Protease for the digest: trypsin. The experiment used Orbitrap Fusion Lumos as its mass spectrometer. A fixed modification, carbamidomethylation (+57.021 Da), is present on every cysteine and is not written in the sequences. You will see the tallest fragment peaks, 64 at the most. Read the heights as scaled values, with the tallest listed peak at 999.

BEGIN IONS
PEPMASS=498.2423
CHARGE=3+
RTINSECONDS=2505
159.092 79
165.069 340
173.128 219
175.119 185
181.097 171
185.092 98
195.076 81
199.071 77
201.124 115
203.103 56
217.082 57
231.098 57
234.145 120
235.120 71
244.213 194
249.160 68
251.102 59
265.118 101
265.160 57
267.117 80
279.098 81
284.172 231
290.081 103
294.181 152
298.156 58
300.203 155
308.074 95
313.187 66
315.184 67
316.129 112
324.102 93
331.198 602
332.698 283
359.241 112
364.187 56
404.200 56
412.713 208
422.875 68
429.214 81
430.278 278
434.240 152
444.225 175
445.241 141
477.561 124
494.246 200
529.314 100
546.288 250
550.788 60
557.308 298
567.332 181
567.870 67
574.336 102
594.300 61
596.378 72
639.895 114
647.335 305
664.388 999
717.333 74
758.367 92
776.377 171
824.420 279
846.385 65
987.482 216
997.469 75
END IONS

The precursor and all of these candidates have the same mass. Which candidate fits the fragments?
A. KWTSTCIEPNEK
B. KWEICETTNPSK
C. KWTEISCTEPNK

B

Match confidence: 99%
Peak assignments:
imm. W: 159.092
y(2)+: 234.145
b(2)-NH3+: 298.156
y(3)-H2O+: 313.187
b(2)+: 315.184
y(3)+: 331.198
WEI internal: 429.214
b(3)+: 444.225
y(4)+: 445.241
a(4)+: 529.314
y(5)+: 546.288
b(4)+: 557.308
y(6)+: 647.335
b(5)+: 717.333
y(7)-H2O+: 758.367
y(7)+: 776.377
b(6)+: 846.385